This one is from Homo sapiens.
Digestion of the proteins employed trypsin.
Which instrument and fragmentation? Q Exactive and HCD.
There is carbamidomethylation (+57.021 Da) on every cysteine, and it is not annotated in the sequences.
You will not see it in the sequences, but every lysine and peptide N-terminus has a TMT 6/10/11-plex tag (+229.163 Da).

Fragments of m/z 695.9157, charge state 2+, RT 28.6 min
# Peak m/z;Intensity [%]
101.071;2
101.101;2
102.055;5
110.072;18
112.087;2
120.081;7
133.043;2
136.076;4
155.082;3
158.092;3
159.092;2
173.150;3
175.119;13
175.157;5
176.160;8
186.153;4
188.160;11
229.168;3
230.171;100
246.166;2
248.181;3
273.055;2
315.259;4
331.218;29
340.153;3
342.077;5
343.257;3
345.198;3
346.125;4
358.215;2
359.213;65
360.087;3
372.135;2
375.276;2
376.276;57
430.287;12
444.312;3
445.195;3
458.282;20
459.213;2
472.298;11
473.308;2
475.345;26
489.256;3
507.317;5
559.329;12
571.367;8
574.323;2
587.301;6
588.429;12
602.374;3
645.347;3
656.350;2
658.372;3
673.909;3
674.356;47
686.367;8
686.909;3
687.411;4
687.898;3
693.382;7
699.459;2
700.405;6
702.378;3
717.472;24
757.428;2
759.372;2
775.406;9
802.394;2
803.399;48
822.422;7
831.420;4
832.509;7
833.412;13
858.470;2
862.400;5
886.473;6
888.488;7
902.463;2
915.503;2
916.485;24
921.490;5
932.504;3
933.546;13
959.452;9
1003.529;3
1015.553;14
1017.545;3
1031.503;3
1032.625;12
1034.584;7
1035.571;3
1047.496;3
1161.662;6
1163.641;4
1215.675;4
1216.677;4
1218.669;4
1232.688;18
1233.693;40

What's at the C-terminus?
K (lysine).

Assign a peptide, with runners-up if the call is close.
* EVTDEIVK (firm)

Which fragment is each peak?
102.055 [imm. E]; 230.171 [intact tag]; 331.218 [a1+]; 346.125 [internal-TDE]; 359.213 [b1+]; 376.276 [y1+]; 430.287 [a2+]; 445.195 [internal-VTDE]; 458.282 [b2+]; 459.213 [internal-TDEI]; 475.345 [y2+]; 559.329 [b3+]; 588.429 [y3+]; 656.350 [b4-H2O+]; 674.356 [b4+]; 686.909 [precursor-H2O++]; 687.411 [precursor-H2O++ iso1]; 699.459 [y4-H2O+]; 717.472 [y4+]; 775.406 [a5+]; 803.399 [b5+]; 888.488 [a6+]; 916.485 [b6+]; 933.546 [y6+]; 1015.553 [b7+]; 1032.625 [y7+]

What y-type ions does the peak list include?
y1, y2, y3, y4, y6 and y7.